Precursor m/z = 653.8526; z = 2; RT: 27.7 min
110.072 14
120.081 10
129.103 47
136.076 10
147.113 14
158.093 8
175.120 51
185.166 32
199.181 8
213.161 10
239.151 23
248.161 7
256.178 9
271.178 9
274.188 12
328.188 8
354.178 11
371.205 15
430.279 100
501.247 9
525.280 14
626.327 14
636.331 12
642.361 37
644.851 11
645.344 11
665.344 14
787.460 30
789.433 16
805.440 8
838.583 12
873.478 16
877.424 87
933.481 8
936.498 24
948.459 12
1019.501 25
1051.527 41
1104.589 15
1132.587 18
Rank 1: VRDFFPDAALR
Chance of being right: 99%
Next best: n/a
Chemical formula: C60H91N17O16
Calculated mass: 1305.6830 Da
Precursor error: +5.9 ppm
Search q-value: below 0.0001
Organism: Nitratidesulfovibrio vulgaris
Order not shown by the fragments: V1-R2, P6-D7
Marked peaks:
110.072 14 n/a
120.081 10 F immonium
129.103 47 n/a
136.076 10 n/a
147.113 14 n/a
158.093 8 y1-NH3
175.120 51 y1
185.166 32 n/a
199.181 8 n/a
213.161 10 n/a
239.151 23 b2-NH3
248.161 7 n/a
256.178 9 b2
271.178 9 y2-NH3
274.188 12 n/a
328.188 8 n/a
354.178 11 b3-NH3
371.205 15 b3
430.279 100 y4
501.247 9 b4-NH3
525.280 14 n/a
626.327 14 n/a
636.331 12 n/a
642.361 37 y6
644.851 11 p-H2O^2
645.344 11 p-NH3^2
665.344 14 b5
787.460 30 n/a
789.433 16 y7
805.440 8 n/a
838.583 12 n/a
873.478 16 n/a
877.424 87 b7
933.481 8 n/a
936.498 24 y8
948.459 12 b8
1019.501 25 b9
1051.527 41 y9
1104.589 15 a10
1132.587 18 b10

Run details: The study's record names Nitratidesulfovibrio vulgaris str. Hildenborough and Methanococcus maripaludis S2. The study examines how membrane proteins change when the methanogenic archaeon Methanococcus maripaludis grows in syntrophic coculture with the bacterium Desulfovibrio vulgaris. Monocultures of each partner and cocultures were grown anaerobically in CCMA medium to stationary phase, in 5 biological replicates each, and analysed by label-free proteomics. Recorded for this sample: material: whole cells; medium: CCMA medium, anaerobic, 37 °C; time: stationary phase. Enzyme used for proteolysis: trypsin. MS/MS on Orbitrap Exploris 480, fragmentation by HCD.